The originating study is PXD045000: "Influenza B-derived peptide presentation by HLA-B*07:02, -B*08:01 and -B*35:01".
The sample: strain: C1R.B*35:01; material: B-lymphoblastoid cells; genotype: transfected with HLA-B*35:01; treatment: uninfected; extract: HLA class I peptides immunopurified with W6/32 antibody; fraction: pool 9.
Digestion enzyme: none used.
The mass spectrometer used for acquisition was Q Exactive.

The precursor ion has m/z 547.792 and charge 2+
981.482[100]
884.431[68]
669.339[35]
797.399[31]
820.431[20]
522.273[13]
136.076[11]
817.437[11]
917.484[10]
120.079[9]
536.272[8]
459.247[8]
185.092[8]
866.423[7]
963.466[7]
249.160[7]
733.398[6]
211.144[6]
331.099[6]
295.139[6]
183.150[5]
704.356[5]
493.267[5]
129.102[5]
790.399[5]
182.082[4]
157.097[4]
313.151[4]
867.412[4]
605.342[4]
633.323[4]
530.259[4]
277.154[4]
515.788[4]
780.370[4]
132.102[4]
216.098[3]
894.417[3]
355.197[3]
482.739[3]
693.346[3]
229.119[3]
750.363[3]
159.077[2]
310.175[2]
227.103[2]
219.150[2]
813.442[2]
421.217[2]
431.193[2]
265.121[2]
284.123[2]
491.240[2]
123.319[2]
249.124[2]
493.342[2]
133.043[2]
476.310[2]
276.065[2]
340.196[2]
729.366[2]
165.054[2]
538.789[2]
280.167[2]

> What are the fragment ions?
265.121 [y2], 421.217 [y3], 522.273 [y4], 669.339 [y5], 797.399 [y6], 884.431 [y7], 981.482 [y8], 491.240 [y8++], 211.144 [b2], 605.342 [y5-CH4SO], 733.398 [y6-CH4SO], 780.370 [y6-NH3], 820.431 [y7-CH4SO], 866.423 [y7-H2O], 867.412 [y7-NH3], 917.484 [y8-CH4SO], 963.466 [y8-H2O], 459.247 [y8-CH4SO++], 482.739 [y8-NH3++], 280.167 [b3-H2O], 183.150 [a2], 515.788 [p-CH4SO++], 538.789 [p-H2O++], 157.097 [PS-CO internal], 185.092 [PS internal], 216.098 [SQ internal], 249.124 [FT internal], 295.139 [PSQ-H2O internal], 313.151 [PSQ internal], 120.079 [imm. F]

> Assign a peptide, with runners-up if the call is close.
1) IPSQFTRVM(ox) - 99%

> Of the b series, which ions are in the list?
b2.